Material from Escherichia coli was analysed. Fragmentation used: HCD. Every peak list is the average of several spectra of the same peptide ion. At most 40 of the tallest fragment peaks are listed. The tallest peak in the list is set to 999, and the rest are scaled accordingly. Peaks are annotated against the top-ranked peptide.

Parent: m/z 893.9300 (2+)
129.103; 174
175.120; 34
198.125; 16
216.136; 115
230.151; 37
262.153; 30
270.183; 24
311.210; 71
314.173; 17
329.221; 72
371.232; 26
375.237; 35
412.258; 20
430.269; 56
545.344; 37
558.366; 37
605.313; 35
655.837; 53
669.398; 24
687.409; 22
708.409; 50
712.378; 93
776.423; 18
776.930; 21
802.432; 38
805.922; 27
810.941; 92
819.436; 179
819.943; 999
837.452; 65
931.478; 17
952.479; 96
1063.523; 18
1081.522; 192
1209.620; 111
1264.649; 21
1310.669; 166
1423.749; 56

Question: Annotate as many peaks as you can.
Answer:
m/z 175.120: y1
m/z 262.153: y2
m/z 375.237: y3
m/z 545.344: y5
m/z 708.409: y6
m/z 837.452: y7
m/z 952.479: y8
m/z 1081.522: y9
m/z 1209.620: y10
m/z 605.313: y10++
m/z 1310.669: y11
m/z 655.837: y11++
m/z 1423.749: y12
m/z 712.378: y12++
m/z 819.436: y7-H2O
m/z 371.232: GIIS internal

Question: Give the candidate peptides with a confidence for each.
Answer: M(+15.99)SELTKEDEYGIISR, very strong, 99%